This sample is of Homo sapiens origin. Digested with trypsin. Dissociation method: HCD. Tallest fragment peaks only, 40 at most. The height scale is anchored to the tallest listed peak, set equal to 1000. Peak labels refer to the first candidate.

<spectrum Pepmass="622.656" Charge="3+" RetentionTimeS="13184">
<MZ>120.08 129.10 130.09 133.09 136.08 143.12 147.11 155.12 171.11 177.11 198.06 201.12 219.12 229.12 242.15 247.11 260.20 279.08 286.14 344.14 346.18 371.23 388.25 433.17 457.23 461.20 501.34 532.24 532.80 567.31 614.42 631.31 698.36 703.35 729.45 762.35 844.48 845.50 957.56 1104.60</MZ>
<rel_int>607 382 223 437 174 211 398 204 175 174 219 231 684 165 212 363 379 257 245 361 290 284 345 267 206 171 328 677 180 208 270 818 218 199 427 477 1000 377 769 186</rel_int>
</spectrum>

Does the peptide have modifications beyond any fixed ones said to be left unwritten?
Yes, this peptide carries oxidation on M1 and oxidation on M8.

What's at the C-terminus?
Lysine, written K.

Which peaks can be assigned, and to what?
{"y1-H2O": 129.10, "y1-NH3": 130.09, "int(AV-CO)": 143.12, "y1": 147.11, "int(AV)": 171.11, "int(LD-CO)": 201.12, "a2": 219.12, "int(LD)": 229.12, "int(LQ)": 242.15, "b2": 247.11, "y2": 260.20, "int(MM[Oxidation])": 279.08, "int(VDA)": 286.14, "int(LDD)": 344.14, "b3": 346.18, "y3-NH3": 371.23, "y3": 388.25, "int(LDDL)": 457.23, "b4": 461.20, "y4": 501.34, "b5": 532.24, "b6-CH4SO": 567.31, "y5": 614.42, "b6": 631.31, "y6": 729.45, "b7": 762.35, "y7": 844.48, "y8": 957.56, "y9": 1104.60}

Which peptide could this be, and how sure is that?
M[Oxidation]VVDAVMM[Oxidation]LDDLLQLK (near certain, 98%)

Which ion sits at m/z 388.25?
m/z 388.25: y3, the last 3 residues (QLK), charge 1+.